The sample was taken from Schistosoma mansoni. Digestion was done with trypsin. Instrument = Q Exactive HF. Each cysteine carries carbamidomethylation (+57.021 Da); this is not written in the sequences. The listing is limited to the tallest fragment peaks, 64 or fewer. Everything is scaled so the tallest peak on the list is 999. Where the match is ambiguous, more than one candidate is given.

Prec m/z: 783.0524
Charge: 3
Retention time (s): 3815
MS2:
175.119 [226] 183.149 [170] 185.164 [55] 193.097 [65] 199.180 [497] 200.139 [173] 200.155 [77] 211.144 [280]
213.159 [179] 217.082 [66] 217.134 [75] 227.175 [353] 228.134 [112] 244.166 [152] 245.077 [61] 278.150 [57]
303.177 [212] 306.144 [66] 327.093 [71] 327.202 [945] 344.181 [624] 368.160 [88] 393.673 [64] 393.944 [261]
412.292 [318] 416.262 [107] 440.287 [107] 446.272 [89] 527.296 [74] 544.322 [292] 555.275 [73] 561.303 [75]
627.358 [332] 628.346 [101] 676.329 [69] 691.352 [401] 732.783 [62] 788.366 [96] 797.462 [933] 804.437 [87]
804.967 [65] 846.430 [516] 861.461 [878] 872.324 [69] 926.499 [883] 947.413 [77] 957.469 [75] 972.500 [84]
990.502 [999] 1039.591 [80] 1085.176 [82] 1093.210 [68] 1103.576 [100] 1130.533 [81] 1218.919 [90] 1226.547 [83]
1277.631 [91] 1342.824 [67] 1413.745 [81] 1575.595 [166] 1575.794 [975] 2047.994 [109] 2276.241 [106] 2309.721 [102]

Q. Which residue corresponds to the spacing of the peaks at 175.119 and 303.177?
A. Gap 128.058: glutamine (Q), residue mass 128.059.

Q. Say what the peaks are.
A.
- y1 +R, 175.119
- y2 +Q, 303.177
- y3 +L, 416.262
- y4 +Q, 544.322
- y5 +M[Oxidation], 691.352
- y6 +I, 804.437
- y7 +G, 861.461
- y8 +E, 990.502
- y9 +L, 1103.576
- b2 +LI, 227.175
- b7, 788.366
- y4-NH3, 527.296
- y5-CH4SO, 627.358
- y7-CH4SO, 797.462
- y8-CH4SO, 926.499
- y8-H2O, 972.500
- y9-CH4SO, 1039.591
- b11-H2O, 1226.547
- a2, 199.180

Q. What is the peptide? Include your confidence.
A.
- LIESTDELDNNLEGIM[Oxidation]QLQR 0.99